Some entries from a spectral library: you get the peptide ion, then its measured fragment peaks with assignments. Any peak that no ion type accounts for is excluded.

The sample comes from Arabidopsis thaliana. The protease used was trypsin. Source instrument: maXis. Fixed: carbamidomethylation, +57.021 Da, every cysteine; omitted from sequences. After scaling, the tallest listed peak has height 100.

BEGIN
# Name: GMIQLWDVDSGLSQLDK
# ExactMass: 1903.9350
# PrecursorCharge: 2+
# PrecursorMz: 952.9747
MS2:
242.148 = 21 internal IQ
302.155 = 7 b(3)
375.221 = 12 y(3)
413.185 = 11 b(4)-17
430.212 = 20 b(4)
503.284 = 12 y(4)
515.300 = 12 a(5)
526.270 = 23 b(5)-17
543.294 = 58 b(5)
590.314 = 46 y(5)
729.377 = 49 b(6)
738.373 = 8 y(13)(2+)
760.423 = 13 y(7)
793.897 = 11 y(14)-17(2+)
802.403 = 8 y(14)(2+)
844.404 = 13 b(7)
943.474 = 17 b(8)
962.482 = 88 y(9)
1061.551 = 22 y(10)
1176.575 = 56 y(11)
1362.648 = 100 y(12)
1475.739 = 42 y(13)
END
ID confidence: 99%

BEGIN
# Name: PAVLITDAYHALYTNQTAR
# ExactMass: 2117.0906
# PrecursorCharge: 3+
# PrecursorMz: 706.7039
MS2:
268.162 = 30 b(3)
381.249 = 16 b(4)
401.204 = 15 internal ITDA
494.333 = 23 b(5)
576.810 = 19 b(11)(2+)
589.305 = 9 y(5)
673.320 = 16 y(6)-17
690.362 = 27 y(6)
762.373 = 37 y(13)(2+)
812.901 = 14 y(14)(2+)
853.416 = 53 y(7)
869.430 = 100 y(15)(2+)
925.970 = 95 y(16)(2+)
944.511 = 16 b(9)
975.505 = 37 y(17)(2+)
1011.026 = 15 y(18)(2+)
1037.541 = 47 y(9)
1174.589 = 21 y(10)
END
ID confidence: 99%